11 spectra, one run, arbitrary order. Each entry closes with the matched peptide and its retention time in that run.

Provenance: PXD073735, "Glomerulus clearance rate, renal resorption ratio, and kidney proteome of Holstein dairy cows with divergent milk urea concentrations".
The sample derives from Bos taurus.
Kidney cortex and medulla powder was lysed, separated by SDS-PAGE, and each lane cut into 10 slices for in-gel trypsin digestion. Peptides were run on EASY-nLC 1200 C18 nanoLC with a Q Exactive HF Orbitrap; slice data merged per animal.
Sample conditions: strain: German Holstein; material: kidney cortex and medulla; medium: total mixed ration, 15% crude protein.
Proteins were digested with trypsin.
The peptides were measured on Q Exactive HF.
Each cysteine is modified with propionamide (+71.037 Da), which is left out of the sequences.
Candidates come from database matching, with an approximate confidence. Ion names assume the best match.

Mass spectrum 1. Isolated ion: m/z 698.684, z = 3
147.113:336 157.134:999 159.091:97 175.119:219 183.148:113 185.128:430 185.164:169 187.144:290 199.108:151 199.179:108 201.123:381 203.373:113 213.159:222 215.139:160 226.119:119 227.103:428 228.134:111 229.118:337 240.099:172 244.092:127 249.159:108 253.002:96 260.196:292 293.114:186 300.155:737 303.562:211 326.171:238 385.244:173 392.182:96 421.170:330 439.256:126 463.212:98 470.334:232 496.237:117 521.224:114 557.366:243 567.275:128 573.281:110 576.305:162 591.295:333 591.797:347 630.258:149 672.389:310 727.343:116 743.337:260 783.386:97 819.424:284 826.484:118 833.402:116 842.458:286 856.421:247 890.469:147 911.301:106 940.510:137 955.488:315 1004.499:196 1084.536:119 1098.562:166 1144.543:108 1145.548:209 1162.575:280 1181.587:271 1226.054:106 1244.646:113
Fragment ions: y1 (147.113), y2 (260.196), y3++ (187.144), y4 (470.334), y5 (557.366), y6 (672.389), y7 (819.424), y8 (890.469), y9 (1004.499), y11 (1162.575), b2 (185.128), b3 (300.155), b5 (576.305), b7 (833.402), y9-CH4SO (940.510), y11-NH3 (1145.548), y11-NH3++ (573.281), a2 (157.134), int DIY (392.182), int YEQ (421.170), int DIYE (521.224)
Match: AIDIYEQVGTNAM[Oxidation]DSPLLK - firm, 99%
RT: 67.9 min

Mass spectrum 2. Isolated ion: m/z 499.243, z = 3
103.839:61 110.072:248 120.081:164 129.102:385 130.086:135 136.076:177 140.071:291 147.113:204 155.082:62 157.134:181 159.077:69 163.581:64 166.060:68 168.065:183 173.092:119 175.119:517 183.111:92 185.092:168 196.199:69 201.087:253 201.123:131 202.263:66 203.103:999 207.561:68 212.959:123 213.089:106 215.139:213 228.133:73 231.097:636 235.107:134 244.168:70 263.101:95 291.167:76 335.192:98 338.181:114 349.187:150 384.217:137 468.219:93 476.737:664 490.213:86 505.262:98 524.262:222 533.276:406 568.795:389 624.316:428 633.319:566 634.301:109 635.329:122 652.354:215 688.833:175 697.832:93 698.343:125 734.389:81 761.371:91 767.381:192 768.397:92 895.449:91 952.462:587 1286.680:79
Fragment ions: y1 (175.119), y2 (338.181), y3 (524.262), y4 (652.354), y5 (767.381), y6 (895.449), y7 (952.462), y7++ (476.737), y8++ (533.276), y9++ (568.795), y10++ (633.319), y11++ (697.832), b2 (231.097), y4-NH3 (635.329), y7-NH3++ (468.219), y10-H2O++ (624.316), y11-H2O++ (688.833), b2-H2O (213.089), a2 (203.103), int EA-CO (173.092), int EA (201.087), immonium Y (136.076)
Match: TEEAIGQDKWYR - firm, 99%
RT: 36.9 min

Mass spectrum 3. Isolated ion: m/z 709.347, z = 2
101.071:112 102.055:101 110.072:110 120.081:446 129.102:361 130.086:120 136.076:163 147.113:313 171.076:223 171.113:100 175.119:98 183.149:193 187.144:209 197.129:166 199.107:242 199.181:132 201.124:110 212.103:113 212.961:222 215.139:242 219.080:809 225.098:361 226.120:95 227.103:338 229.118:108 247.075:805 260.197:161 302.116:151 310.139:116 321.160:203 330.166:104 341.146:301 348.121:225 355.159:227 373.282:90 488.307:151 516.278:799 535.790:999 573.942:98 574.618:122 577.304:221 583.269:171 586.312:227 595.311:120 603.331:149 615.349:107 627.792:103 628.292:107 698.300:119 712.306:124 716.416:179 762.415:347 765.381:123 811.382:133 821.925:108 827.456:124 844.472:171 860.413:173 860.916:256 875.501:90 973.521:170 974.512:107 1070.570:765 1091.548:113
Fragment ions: y1 (147.113), y2 (260.197), y3 (373.282), y4 (488.307), y5 (603.331), y6 (716.416), y7 (844.472), y8 (973.521), y9 (1070.570), y9++ (535.790), y10++ (586.312), b2 (247.075), b3 (348.121), y1-H2O (129.102), y1-NH3 (130.086), y7-NH3 (827.456), y10-H2O++ (577.304), a2 (219.080), int PEQ (355.159), int PEQLD (583.269), int PEQLDD (698.300), immonium Q (101.071), immonium E (102.055)
Match: DMTPEQLDDILK - firm, 99%
Probable second peptide in the scan: LTLDTIFVPNTGK, 2+, precursor 709.90. Ions: b2 (215.139), y5 (516.278), y6 (615.349), y7 (762.415), y8 (875.501)
RT: 74.5 min

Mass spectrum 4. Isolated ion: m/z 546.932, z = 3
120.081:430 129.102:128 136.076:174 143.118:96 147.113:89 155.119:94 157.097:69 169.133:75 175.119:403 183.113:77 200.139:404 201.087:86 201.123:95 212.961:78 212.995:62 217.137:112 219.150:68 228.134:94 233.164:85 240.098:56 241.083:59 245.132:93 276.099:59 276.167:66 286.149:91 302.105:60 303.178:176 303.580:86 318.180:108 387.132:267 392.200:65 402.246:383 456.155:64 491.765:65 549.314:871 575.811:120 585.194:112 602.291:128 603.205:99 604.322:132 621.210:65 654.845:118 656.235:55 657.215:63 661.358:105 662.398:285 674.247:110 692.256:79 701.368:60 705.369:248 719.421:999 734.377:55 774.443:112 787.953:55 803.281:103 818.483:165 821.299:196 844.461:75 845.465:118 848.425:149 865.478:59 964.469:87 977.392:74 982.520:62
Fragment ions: y1 (175.119), y2 (303.178), y3 (402.246), y4 (549.314), y5 (662.398), y6 (719.421), y7 (818.483), b6 (692.256), b7 (821.299), b9 (977.392), y2-NH3 (286.149), b2-H2O (240.098), b2-NH3 (241.083), b3-H2O (387.132), b5-H2O (603.205), b6-H2O (674.247), b7-H2O (803.281), int VG-CO (129.102), int VG (157.097), int VQ-CO (200.139), int EA (201.087), int VQ (228.134), int QM[Oxidation] (276.099), int GLF (318.180), immonium F (120.081)
Match: EQM[Oxidation]SEAEVGLFVQR - firm, 99%
RT: 55.4 min

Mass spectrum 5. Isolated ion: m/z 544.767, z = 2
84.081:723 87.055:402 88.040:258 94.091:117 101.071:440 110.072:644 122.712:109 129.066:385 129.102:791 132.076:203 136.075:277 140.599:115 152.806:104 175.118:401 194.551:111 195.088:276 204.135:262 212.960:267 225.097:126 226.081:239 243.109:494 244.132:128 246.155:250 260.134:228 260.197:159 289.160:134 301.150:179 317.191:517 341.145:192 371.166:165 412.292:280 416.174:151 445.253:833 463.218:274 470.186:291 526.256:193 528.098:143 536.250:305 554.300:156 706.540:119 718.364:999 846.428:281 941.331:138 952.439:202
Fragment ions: y1 (175.118), y2 (246.155), y3 (317.191), y4 (445.253), y6 (718.364), y7 (846.428), b2 (129.066), b3 (243.109), b4 (371.166), b3-H2O (225.097), b3-NH3 (226.081), a2 (101.071), precursor-NH3++ (536.250), immonium N (87.055)
Match: GANQCVQAAR - firm, 99%
RT: 10.7 min

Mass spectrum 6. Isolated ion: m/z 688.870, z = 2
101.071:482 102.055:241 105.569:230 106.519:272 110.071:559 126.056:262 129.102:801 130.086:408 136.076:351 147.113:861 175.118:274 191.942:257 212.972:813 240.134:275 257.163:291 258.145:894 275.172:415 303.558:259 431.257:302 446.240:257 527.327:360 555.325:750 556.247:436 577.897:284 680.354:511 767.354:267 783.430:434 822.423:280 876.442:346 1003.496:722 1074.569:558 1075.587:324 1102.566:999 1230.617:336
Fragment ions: y1 (147.113), y2 (275.172), y4 (431.257), y7 (822.423), b5 (555.325), b7 (783.430), b9 (1003.496), b10 (1102.566), b11 (1230.617), y1-H2O (129.102), y1-NH3 (130.086), y2-H2O (257.163), y2-NH3 (258.145), a5 (527.327), a10 (1074.569), precursor-NH3++ (680.354), immonium Q (101.071), immonium E (102.055), immonium Y (136.076)
Match: RAEVVPMYGVQK - firm, 99%
RT: 38.6 min

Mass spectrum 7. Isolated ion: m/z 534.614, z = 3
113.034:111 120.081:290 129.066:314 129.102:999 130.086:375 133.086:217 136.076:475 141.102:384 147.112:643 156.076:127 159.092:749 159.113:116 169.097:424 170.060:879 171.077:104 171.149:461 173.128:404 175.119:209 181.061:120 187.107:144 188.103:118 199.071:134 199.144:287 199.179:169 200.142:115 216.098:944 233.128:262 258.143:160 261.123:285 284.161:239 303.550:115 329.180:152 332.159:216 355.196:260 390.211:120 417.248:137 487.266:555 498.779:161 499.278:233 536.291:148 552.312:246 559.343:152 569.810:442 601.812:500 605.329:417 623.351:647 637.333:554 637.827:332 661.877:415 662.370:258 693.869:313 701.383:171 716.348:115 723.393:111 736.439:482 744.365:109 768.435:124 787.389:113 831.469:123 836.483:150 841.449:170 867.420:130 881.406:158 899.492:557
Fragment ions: y1 (147.112), y3 (390.211), y4 (487.266), y7 (768.435), y9++ (536.291), y10++ (601.812), y11++ (637.333), y12++ (693.869), b2 (216.098), b3 (329.180), y1-H2O (129.102), y1-NH3 (130.086), y10-CH4SO++ (569.810), y11-CH4SO++ (605.329), y12-CH4SO++ (661.877), b2-NH3 (199.071), a2 (188.103), immonium W (159.092)
Match: TNLAMM[Oxidation]RPALPGWK - good, 90%; alternatively TNLAM[Oxidation]MRPALPGWK - speculative, 10%
The fragments leave the site open.
RT: 53.6 min

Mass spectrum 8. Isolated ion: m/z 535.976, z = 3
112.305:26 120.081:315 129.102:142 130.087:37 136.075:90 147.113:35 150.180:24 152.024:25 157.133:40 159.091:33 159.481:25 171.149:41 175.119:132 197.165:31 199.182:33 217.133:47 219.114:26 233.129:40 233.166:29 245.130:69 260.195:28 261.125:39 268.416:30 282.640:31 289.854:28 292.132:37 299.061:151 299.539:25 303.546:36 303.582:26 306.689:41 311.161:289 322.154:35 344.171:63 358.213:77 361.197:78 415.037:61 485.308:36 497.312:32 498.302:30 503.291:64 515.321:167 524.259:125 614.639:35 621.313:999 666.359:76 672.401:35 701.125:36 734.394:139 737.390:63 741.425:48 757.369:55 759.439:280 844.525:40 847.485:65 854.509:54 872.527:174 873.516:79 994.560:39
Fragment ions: y1 (175.119), y2 (361.197), y3 (524.259), y4 (621.313), y4++ (311.161), y5 (734.394), y6 (847.485), y7 (994.560), b5 (515.321), b6++ (306.689), b7 (759.439), b8 (872.527), y2-NH3 (344.171), b5-H2O (497.312), b7-H2O (741.425), b8-H2O (854.509), a8 (844.525), int PF-CO (217.133), int PY-CO (233.129), int PF (245.130), int PY (261.125), int LPF (358.213), immonium F (120.081), immonium Y (136.075), immonium W (159.091)
Match: KVSSLPFLLPYWR - firm, 99%
RT: 80.1 min

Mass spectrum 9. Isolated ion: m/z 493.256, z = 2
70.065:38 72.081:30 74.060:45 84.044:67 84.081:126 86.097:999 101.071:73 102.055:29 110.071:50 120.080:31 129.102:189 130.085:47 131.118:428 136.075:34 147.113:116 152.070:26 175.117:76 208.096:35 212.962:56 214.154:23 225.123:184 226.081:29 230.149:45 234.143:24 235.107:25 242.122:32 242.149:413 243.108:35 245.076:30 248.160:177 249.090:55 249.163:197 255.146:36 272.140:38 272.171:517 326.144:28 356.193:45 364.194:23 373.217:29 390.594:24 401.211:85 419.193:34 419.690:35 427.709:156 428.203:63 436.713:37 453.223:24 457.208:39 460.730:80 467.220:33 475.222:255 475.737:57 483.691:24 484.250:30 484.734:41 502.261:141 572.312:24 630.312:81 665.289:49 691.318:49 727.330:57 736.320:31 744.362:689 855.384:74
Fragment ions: y1 (175.117), y2 (272.171), y3 (401.211), y4 (502.261), y5 (630.312), y6 (744.362), y7++ (436.713), b2 (242.149), b3 (356.193), b4 (484.250), y2-NH3 (255.146), y6-NH3 (727.330), y7-NH3 (855.384), y7-H2O++ (427.709), y7-NH3++ (428.203), b2-NH3 (225.123), b4-NH3 (467.220), a2 (214.154), int QN (243.108), immonium P (70.065), immonium T (74.060), immonium E-H2O (84.044), immonium L/I (86.097), immonium Q (101.071), immonium E (102.055)
Match: LQNQTEPR - firm, 99%
RT: 9.9 min

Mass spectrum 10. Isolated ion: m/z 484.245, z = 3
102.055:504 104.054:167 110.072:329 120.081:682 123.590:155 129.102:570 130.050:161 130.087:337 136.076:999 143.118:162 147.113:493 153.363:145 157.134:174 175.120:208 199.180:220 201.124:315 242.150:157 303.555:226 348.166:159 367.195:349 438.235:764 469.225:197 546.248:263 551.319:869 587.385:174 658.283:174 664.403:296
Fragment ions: y1 (147.113), y3 (367.195), y4 (438.235), y5 (551.319), y6 (664.403), b5 (658.283), y1-H2O (129.102), y1-NH3 (130.087), int LAG (242.150), immonium E (102.055), immonium Y (136.076)
Match: IWDNEEILAGYK - firm, 99%
RT: 64.3 min

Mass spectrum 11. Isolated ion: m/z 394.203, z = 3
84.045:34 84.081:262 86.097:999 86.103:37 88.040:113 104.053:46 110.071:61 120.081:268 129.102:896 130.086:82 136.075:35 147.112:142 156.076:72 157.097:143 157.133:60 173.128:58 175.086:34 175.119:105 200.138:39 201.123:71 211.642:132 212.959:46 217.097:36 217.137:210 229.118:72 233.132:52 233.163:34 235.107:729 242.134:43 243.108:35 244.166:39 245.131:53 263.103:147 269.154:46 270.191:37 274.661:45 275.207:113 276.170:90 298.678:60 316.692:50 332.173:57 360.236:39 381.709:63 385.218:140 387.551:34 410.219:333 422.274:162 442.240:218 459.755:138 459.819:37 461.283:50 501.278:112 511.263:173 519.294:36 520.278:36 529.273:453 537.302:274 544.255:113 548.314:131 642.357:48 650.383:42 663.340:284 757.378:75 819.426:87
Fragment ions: y1 (175.119), y3 (360.236), y4 (461.283), y5 (548.314), y5++ (274.661), y6 (663.340), y6++ (332.173), y7++ (381.709), y8 (819.426), y8++ (410.219), y9++ (459.755), b2 (263.103), a1 (88.040), a2 (235.107), immonium K-NH3 (84.081), immonium F (120.081)
Match: DFVGVDSTGKR - firm, 99%
Probable second peptide in the scan: RLDGSLDFKK, 3+, precursor 393.56. Ions: y1 (147.112), b2 (270.191), y2 (275.207), b3 (385.218), y3 (422.274), b4 (442.240), b5 (529.273), y4 (537.302), b6 (642.357), y5 (650.383), b7 (757.378)
RT: 30.4 min